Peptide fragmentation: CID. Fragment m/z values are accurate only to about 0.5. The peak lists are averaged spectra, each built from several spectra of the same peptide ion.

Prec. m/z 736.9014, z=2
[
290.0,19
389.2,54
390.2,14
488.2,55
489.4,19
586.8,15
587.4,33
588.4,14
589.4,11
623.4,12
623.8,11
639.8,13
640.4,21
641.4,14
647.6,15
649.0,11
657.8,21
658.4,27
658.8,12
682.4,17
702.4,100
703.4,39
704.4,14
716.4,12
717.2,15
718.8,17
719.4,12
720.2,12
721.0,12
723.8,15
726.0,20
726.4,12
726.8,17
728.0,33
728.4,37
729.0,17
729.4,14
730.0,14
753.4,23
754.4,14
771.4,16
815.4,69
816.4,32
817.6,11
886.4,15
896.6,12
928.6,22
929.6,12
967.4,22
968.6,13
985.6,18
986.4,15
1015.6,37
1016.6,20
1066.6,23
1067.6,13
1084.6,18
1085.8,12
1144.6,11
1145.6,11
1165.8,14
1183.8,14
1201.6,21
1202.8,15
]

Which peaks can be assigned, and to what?
389.2	y3
488.2	y4
587.4	y5
702.4	y6
815.4	y7
928.6	y8
1015.6	y9
1144.6	y10
1201.6	y11
658.4	b7
771.4	b8
886.4	b9
985.6	b10
1084.6	b11
640.4	b7-H2O
753.4	b8-H2O
1066.6	b11-H2O
728.0	precursor-H2O^2
390.2	y3 13C
489.4	y4 13C
588.4	y5 13C
703.4	y6 13C
754.4	b8-H2O 13C
816.4	y7 13C
929.6	y8 13C
1016.6	y9 13C
1067.6	b11-H2O 13C

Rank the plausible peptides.
ASIGESLLDVVVDR (99%)

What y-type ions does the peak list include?
y3, y4, y5, y6, y7, y8, y9, y10 and y11.